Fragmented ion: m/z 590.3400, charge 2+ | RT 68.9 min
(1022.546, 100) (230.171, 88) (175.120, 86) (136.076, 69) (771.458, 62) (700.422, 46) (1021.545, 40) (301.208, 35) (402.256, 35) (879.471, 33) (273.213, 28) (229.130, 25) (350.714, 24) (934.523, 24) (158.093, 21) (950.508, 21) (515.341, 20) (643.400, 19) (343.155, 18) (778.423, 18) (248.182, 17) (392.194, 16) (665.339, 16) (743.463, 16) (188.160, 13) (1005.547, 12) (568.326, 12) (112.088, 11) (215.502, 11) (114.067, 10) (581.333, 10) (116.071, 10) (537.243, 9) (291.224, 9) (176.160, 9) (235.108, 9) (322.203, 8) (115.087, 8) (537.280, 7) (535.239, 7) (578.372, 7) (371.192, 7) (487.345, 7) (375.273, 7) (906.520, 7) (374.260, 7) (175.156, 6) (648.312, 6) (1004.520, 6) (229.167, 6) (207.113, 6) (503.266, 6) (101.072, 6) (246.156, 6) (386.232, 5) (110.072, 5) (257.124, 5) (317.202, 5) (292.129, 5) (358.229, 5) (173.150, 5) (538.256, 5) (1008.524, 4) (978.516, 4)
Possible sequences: {"(+229.16)-ATIQGAYAR": 0.99}
PTMs: a TMT 6/10/11-plex tag on the N-terminus; Monoisotopic mass: 1178.6611 Da; Explained intensity: 63%; Cleavages seen: 8 of 8; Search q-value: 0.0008; Protein match: Major facilitator superfamily domain-containing protein 10 (MFSD10, Q14728); Taxon: Homo sapiens
Peak annotations:
(1022.546, 100) [n/a] (230.171, 88) [cleaved tag] (175.120, 86) [y1] (136.076, 69) [Imm-Y] (771.458, 62) [b6] (700.422, 46) [b5] (1021.545, 40) [n/a] (301.208, 35) [b1] (402.256, 35) [b2] (879.471, 33) [y8] (273.213, 28) [a1] (229.130, 25) [y2-NH3] (350.714, 24) [n/a] (934.523, 24) [b7] (158.093, 21) [y1-NH3] (950.508, 21) [n/a] (515.341, 20) [b3] (643.400, 19) [b4] (343.155, 18) [n/a] (778.423, 18) [y7] (248.182, 17) [n/a] (392.194, 16) [y3-NH3] (665.339, 16) [y6] (743.463, 16) [a6] (188.160, 13) [n/a] (1005.547, 12) [n/a] (568.326, 12) [n/a] (112.088, 11) [Imm-R-NH3] (215.502, 11) [n/a] (114.067, 10) [n/a] (581.333, 10) [p-H2O²⁺] (116.071, 10) [n/a] (537.243, 9) [n/a] (291.224, 9) [n/a] (176.160, 9) [n/a] (235.108, 9) [int. AY] (322.203, 8) [n/a] (115.087, 8) [n/a] (537.280, 7) [y5] (535.239, 7) [n/a] (578.372, 7) [n/a] (371.192, 7) [n/a] (487.345, 7) [a3] (375.273, 7) [n/a] (906.520, 7) [n/a] (374.260, 7) [a2] (175.156, 6) [n/a] (648.312, 6) [y6-NH3] (1004.520, 6) [n/a] (229.167, 6) [n/a] (207.113, 6) [int. AY-CO] (503.266, 6) [n/a] (101.072, 6) [Imm-Q] (246.156, 6) [y2] (386.232, 5) [n/a] (110.072, 5) [n/a] (257.124, 5) [int. QGA] (317.202, 5) [n/a] (292.129, 5) [int. GAY] (358.229, 5) [n/a] (173.150, 5) [n/a] (538.256, 5) [n/a] (1008.524, 4) [n/a] (978.516, 4) [n/a]

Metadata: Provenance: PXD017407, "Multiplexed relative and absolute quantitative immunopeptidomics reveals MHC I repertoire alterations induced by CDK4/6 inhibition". The sample under study is from Homo sapiens. The proteins underwent trypsin digestion. The instrument in this experiment was Q Exactive HF; ions were fragmented by HCD.